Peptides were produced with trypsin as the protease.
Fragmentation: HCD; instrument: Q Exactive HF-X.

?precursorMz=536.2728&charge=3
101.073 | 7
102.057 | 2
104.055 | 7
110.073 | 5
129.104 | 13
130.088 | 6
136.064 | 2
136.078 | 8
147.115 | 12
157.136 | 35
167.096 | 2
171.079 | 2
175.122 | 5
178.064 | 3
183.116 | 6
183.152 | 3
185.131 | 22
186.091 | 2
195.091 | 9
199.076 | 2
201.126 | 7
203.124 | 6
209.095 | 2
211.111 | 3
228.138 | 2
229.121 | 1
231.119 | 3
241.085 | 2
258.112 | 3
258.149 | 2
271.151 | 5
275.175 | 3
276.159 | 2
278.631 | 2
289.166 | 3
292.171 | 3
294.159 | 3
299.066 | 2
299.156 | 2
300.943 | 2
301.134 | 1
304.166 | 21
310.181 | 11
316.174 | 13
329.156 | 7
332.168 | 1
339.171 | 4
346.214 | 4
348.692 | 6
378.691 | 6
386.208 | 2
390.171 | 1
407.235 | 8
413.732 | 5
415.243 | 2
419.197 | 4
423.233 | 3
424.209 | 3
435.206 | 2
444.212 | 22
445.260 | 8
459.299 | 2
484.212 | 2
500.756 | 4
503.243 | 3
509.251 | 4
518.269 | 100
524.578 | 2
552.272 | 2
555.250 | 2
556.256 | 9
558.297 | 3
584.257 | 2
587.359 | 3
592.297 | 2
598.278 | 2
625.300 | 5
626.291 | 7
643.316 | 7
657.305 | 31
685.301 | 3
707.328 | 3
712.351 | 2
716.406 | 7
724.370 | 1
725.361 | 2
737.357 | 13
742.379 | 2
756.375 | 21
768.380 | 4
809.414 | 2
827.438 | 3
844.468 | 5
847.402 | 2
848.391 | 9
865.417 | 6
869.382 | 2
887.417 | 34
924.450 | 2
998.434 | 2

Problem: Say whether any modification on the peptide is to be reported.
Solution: Nope.

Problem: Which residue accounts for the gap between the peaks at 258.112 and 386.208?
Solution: Gap: 128.096 | Match: lysine (K) | Residue mass: 128.095

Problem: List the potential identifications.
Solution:
#1 QEKDAAVQGQEFEK [90%]

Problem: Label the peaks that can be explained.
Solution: 147.115: y1, 276.159: y2, 423.233: y3, 552.272: y4, 737.357: y6, 865.417: y7, 518.269: y9 2+, 258.112: b2, 386.208: b3, 643.316: b6, 742.379: b7, 129.104: y1-H2O, 130.088: y1-NH3, 258.149: y2-H2O, 847.402: y7-H2O, 848.391: y7-NH3, 424.209: y7-H2O 2+, 241.085: b2-NH3, 484.212: b4-NH3, 555.250: b5-NH3, 625.300: b6-H2O, 626.291: b6-NH3, 724.370: b7-H2O, 725.361: b7-NH3, 101.073: a1, 444.212: internal EKDA, 102.057: Imm-E
Likely interfering peptide: EVQEQLAGAK/2 at m/z 536.79, with 229.121: b2, 275.175: y3, 346.214: y4, 459.299: y5, 587.359: y6, 716.406: y7, 844.468: y8